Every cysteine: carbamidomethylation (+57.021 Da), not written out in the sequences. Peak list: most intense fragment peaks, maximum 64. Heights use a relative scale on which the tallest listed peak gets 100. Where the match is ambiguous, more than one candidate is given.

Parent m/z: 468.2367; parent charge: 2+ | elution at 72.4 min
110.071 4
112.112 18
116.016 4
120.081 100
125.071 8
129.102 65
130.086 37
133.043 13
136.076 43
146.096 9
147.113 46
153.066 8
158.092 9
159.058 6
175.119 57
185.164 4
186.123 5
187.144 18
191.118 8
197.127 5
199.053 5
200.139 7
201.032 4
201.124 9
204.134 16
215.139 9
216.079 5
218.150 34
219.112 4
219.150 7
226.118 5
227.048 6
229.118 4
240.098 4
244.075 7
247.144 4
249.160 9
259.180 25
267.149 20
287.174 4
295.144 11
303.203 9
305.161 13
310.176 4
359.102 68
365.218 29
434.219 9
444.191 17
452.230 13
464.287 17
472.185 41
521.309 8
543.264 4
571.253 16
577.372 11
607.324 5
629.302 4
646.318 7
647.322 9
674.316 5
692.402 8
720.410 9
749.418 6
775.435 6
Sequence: (+26.02)-CGDLVFAK (fairly high, 90%)
Modifications: an acetaldehyde adduct on the N-terminus; Mass error: +0.6 ppm; Matched intensity: 58%; Bond coverage: 7 of 7; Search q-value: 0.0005; Organism: Homo sapiens; Precursor neutral mass: 934.459 Da; Residues whose order the peaks leave open: none
Peak annotations: y1 +K 147.113; y2 +A 218.150; y3 +F 365.218; y4 +V 464.287; y5 +L 577.372; y6 +D 692.402; y7 +G 749.418; b2 +(+26.02)-CG 244.075; b3 +D 359.102; b4 +L 472.185; b5 +V 571.253; y1-H2O 129.102; y1-NH3 130.086; y2-H2O 200.139; y2-NH3 201.124; a1 159.058; a2 216.079; a4 444.191; int(FA-CO) 191.118; int(FA) 219.112; int(VF-CO) 219.150; int(DL) 229.118; int(VF) 247.144; Imm-F 120.081; Imm-C(cam) 133.043

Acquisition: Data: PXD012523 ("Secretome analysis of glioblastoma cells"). The biological material was derived from Homo sapiens. Sample conditions: strain: LN308 glioblastoma cell line; material: conditioned medium (secretome); medium: serum-free DMEM; extract: ethanol-precipitated proteins, tryptic digest. Proteolysis was carried out with trypsin. Setup: Q Exactive, HCD.